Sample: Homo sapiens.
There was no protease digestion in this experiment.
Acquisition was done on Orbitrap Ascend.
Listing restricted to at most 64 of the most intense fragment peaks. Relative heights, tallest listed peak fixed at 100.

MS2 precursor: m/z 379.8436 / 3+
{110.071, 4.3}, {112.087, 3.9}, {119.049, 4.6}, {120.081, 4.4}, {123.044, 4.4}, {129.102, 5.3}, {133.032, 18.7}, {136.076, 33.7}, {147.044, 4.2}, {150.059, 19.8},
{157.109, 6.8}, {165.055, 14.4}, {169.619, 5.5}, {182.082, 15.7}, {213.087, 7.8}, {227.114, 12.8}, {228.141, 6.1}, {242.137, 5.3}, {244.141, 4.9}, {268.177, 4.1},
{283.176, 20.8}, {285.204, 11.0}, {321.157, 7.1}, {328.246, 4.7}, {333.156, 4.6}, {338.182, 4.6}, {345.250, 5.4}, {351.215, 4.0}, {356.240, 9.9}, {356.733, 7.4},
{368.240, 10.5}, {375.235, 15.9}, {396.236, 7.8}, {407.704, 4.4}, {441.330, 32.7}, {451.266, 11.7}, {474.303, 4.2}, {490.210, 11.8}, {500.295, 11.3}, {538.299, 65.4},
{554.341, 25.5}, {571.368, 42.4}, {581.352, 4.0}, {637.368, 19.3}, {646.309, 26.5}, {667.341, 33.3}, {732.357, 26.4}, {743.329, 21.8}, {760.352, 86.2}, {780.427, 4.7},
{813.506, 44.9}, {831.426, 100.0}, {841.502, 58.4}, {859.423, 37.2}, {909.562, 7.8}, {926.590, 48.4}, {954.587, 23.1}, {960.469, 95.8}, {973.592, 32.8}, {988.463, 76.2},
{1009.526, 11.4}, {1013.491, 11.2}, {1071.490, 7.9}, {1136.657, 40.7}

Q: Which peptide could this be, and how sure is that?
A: {"SRMDRNVEM": "99%"}

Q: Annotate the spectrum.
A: immonium R-NH3 (112.087) | y1 (150.059) | b2-NH3 (227.114) | b2 (244.141) | b4 (490.210) | b5 (646.309) | a6 (732.357) | b6-NH3 (743.329) | b6 (760.352) | a7 (831.426) | b7 (859.423) | a8 (960.469) | b8 (988.463)
Probable co-eluting peptide: RKAISRELY (3+), giving y1 (182.082) | b2 (285.204) | b3 (356.240) | y5 (667.341) | y6 (780.427) | b7 (841.502) | b8 (954.587)